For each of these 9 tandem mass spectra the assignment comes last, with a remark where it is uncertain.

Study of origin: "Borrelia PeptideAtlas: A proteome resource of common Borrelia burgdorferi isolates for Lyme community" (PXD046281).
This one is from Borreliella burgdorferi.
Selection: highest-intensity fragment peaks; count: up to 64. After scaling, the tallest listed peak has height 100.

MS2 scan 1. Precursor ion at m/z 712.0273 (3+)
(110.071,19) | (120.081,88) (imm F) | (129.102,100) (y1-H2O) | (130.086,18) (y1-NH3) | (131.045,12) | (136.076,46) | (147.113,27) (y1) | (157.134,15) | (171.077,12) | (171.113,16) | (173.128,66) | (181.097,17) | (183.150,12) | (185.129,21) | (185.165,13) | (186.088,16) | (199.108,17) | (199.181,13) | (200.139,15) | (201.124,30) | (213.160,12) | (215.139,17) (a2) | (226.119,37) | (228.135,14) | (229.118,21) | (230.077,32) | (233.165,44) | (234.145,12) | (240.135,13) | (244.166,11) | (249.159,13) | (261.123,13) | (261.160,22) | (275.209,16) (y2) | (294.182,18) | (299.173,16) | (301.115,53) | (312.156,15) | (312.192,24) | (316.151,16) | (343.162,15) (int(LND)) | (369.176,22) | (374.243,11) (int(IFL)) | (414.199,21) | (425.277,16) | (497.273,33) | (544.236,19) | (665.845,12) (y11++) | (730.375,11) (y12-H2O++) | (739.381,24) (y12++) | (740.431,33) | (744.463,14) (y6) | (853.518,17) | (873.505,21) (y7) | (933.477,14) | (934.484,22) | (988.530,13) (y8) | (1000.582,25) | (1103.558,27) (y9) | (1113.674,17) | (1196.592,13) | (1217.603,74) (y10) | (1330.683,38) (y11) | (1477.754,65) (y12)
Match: [Acetyl]-SLDN[Deamidated]AIFLNDDENLLEKK
Assignment confidence: 0.70
Alternatives: [Acetyl]-SLDNAIFLNDDENLLEKK with an M+1 precursor (0.25)

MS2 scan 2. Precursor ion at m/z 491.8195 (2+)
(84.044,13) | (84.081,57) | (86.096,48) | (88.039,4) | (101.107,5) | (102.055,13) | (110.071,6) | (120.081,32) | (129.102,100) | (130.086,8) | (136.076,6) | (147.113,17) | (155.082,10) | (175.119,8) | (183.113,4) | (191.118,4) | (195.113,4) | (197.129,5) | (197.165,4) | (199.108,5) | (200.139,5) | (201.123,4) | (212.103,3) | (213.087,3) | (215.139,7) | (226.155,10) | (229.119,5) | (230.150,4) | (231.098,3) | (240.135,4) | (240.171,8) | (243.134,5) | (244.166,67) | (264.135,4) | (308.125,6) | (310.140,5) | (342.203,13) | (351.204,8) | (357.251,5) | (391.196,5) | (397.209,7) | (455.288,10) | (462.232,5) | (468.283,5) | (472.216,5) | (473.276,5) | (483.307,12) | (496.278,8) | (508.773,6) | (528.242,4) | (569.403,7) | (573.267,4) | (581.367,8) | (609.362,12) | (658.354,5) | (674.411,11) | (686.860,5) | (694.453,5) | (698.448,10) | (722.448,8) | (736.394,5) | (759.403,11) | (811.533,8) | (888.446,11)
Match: no confident match

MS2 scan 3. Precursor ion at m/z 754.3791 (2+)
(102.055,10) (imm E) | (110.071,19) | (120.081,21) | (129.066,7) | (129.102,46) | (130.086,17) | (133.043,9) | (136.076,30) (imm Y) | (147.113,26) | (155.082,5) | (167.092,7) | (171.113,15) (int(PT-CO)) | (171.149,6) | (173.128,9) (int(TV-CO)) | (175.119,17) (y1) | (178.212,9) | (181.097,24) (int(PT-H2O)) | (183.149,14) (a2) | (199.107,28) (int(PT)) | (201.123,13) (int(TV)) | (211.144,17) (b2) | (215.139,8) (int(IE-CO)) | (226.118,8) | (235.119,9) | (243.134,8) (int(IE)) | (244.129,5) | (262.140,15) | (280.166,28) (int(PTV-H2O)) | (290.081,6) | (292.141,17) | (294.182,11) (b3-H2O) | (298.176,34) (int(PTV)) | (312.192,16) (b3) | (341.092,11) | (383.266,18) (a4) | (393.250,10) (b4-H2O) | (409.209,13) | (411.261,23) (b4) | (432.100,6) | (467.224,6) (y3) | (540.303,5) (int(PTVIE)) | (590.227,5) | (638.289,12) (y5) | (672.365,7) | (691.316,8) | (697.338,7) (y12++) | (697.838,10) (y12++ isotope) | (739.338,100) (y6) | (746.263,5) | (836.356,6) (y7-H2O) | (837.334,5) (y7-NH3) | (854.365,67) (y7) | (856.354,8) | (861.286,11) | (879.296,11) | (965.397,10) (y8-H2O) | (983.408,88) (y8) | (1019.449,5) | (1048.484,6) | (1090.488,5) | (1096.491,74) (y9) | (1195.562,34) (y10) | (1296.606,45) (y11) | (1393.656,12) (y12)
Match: IPTVIEN[Deamidated]TGNYER with an M+1 precursor
Assignment confidence: 0.99
Alternatives: none found

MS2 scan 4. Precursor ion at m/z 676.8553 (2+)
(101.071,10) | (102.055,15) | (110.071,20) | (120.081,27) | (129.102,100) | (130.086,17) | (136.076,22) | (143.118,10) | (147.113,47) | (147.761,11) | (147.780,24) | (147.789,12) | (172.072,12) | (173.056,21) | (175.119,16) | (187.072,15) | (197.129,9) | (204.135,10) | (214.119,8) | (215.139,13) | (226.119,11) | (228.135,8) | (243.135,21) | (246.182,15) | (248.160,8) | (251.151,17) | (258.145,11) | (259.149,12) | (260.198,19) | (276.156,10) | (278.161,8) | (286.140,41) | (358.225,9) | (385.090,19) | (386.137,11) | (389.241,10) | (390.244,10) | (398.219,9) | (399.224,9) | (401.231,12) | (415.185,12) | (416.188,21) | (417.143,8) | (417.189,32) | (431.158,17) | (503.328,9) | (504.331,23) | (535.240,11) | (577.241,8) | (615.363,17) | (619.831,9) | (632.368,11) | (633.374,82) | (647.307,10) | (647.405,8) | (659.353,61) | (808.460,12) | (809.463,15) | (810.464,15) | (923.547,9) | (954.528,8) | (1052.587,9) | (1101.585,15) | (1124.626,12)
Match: unidentified

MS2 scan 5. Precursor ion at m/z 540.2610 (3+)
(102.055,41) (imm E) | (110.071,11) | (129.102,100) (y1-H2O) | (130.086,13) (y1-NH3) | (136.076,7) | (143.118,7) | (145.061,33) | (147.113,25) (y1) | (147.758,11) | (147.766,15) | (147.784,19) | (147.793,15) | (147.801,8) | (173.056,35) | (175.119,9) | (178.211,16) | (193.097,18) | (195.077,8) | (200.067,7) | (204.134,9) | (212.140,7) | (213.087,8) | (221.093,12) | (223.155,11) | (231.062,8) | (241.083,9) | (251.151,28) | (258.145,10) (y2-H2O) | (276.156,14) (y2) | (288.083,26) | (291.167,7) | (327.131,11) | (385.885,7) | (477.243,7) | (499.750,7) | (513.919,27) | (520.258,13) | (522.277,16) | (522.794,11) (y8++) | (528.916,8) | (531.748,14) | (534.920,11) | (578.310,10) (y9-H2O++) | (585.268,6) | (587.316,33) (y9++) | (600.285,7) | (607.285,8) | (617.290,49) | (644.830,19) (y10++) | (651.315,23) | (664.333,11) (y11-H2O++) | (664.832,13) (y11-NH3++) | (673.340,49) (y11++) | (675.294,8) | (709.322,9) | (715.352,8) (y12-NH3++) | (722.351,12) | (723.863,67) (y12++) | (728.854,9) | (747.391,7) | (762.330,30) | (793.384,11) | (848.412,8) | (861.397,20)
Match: [Acetyl]-ETGDENQKREIEK with an M+1 precursor
Assignment confidence: 0.99
Alternatives: none found

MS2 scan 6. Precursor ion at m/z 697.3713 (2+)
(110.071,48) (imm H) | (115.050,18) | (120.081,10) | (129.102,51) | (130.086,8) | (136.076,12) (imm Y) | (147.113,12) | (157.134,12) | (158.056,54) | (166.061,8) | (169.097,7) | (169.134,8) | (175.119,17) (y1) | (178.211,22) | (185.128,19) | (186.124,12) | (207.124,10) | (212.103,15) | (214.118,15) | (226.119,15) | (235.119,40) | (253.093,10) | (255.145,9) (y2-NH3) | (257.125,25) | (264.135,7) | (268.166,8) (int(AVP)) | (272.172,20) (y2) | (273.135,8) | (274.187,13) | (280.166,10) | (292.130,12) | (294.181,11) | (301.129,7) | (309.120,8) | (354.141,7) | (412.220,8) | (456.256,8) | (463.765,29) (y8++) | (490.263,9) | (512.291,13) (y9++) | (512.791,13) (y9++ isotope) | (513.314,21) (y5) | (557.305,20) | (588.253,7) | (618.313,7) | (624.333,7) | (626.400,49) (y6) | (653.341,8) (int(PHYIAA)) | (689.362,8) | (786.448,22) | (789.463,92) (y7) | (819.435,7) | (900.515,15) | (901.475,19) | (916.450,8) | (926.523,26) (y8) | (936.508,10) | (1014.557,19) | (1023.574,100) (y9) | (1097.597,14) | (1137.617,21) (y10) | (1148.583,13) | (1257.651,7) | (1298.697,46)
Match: [Acetyl]-NVNPHYIAAVPR with an M+1 precursor
Assignment confidence: 0.75
Alternatives: [Acetyl]-N[Deamidated]VNPHYIAAVPR (0.10)

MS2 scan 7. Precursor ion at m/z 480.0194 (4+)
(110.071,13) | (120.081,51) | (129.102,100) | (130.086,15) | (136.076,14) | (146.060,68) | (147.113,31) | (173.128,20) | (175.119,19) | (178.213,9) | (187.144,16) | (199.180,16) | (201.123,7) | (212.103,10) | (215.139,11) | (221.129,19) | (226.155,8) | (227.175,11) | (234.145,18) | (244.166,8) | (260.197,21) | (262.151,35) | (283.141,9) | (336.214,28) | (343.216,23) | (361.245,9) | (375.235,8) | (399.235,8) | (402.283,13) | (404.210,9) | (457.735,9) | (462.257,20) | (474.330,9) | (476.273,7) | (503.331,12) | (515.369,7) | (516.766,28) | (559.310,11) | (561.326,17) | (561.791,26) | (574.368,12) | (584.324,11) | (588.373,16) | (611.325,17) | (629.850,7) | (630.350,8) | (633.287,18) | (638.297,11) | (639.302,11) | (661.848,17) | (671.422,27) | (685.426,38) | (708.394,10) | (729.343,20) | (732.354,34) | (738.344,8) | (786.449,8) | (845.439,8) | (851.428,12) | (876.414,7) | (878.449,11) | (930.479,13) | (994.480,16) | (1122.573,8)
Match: unidentified

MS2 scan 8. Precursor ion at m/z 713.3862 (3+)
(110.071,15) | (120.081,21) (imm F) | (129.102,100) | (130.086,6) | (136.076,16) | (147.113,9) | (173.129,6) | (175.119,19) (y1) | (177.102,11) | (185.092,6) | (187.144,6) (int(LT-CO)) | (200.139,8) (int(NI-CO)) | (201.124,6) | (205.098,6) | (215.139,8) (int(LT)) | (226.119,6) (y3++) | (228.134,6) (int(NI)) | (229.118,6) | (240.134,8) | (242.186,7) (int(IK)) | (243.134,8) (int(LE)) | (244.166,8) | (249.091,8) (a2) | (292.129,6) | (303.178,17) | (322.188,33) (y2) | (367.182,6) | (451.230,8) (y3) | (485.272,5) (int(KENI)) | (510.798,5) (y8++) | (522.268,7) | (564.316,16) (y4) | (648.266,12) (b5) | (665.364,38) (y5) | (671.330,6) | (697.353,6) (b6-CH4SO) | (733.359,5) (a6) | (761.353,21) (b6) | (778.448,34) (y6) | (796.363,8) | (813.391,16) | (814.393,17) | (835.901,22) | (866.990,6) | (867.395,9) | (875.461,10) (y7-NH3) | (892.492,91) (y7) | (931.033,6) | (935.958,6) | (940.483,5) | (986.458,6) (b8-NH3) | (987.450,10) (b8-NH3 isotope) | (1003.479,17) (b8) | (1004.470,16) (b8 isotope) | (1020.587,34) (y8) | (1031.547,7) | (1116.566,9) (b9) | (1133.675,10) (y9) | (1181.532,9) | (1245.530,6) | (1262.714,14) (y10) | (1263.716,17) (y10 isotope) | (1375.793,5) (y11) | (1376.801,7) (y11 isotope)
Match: M[Oxidation]EKENILEIKNLTIEFR with an M+2 precursor
Assignment confidence: 0.99
Alternatives: none found

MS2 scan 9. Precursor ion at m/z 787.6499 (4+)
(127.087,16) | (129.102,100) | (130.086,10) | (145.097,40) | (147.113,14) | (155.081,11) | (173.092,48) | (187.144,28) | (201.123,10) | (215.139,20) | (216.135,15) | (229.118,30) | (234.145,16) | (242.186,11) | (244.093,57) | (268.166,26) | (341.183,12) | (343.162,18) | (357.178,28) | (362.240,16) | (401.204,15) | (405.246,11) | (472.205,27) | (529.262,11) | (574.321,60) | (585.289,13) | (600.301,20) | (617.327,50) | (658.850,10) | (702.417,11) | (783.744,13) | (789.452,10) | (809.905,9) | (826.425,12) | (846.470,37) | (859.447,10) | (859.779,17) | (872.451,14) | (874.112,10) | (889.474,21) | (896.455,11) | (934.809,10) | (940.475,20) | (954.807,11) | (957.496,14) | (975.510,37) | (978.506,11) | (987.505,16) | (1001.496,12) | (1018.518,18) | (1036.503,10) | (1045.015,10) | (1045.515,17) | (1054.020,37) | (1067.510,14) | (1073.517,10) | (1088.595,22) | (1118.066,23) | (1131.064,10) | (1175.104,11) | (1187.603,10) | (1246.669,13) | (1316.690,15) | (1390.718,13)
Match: unidentified